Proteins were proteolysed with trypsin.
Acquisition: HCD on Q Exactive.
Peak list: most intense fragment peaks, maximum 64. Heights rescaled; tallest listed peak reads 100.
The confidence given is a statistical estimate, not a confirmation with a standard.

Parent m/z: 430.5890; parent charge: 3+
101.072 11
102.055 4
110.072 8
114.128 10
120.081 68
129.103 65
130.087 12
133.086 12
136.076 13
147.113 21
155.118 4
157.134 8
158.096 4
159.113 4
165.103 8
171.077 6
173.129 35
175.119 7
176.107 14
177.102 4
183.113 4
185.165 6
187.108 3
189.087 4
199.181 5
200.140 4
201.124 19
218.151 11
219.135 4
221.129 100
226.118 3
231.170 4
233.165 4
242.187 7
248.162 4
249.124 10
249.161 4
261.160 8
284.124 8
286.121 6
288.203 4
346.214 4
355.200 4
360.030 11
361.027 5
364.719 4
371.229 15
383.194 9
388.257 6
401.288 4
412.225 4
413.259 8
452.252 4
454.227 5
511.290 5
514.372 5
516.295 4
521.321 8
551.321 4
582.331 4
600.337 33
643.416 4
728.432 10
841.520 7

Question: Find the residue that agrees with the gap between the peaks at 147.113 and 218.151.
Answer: Subtraction gives 71.038, which matches the residue mass of alanine (A) (71.037).

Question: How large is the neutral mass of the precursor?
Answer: First m/z − 1.00728, then × 3: 1288.745 Da.

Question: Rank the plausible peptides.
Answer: TFSIIKPDAVAK
Chance of being right: 99%

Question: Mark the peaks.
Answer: 221.129 = a_2; 120.081 = imm. F; 129.103 = y_1-H2O; 600.337 = y_6; 147.113 = y_1; 201.124 = y_2-NH3; 371.229 = y_4-NH3; 130.087 = y_1-NH3; 218.151 = y_2; 728.432 = y_7; 249.124 = b_2; 383.194 = internal PDAV; 284.124 = internal PDA; 521.321 = y_10++; 841.520 = y_8; 242.187 = internal IK; 388.257 = y_4; 454.227 = internal PDAVA; 159.113 = y_3++; 200.140 = y_2-H2O; 364.719 = y_7++; 582.331 = y_6-H2O

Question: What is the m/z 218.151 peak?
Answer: m/z: 218.151 | Ion: y_2 | Description: the last 2 residues (AK), charge 1+